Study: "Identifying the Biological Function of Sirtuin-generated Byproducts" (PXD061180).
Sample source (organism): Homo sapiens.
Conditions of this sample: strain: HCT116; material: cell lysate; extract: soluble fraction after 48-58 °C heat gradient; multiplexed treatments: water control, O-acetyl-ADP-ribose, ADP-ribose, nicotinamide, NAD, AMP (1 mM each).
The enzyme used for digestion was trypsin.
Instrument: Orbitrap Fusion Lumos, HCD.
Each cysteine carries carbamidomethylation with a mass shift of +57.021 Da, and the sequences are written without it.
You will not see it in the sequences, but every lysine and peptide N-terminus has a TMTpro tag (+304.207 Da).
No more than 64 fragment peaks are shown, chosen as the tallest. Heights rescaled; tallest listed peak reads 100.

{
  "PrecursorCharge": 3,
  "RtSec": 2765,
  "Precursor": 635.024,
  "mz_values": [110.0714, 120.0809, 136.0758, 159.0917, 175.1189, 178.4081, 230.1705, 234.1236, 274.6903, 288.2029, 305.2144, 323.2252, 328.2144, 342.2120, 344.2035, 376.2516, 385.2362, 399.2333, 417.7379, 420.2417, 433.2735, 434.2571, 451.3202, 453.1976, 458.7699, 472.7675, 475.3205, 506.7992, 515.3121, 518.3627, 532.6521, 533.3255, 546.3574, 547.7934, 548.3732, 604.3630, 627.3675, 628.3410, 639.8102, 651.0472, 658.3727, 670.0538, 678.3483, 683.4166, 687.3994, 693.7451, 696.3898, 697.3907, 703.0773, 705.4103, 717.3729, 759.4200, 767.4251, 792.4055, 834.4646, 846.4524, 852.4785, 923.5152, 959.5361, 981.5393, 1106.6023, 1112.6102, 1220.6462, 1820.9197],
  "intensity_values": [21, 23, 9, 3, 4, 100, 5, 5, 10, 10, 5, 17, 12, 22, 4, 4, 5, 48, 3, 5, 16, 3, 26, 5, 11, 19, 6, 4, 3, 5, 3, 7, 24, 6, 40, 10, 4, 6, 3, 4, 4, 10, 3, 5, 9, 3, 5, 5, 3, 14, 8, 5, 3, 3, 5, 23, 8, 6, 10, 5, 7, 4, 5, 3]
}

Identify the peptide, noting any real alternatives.
AVETFANGNFPK (high)

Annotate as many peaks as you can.
y1 at 451.3202, y2 at 548.3732, y2^2 at 274.6903, b1 at 376.2516, b2 at 475.3205, b3 at 604.3630, b4 at 705.4103, b5 at 852.4785, b6 at 923.5152, b4-H2O at 687.3994, b5-H2O at 834.4646, imm F at 120.0809, intact tag at 305.2144

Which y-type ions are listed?
y1 and y2.

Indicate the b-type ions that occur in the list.
b1, b2, b3, b4, b5 and b6.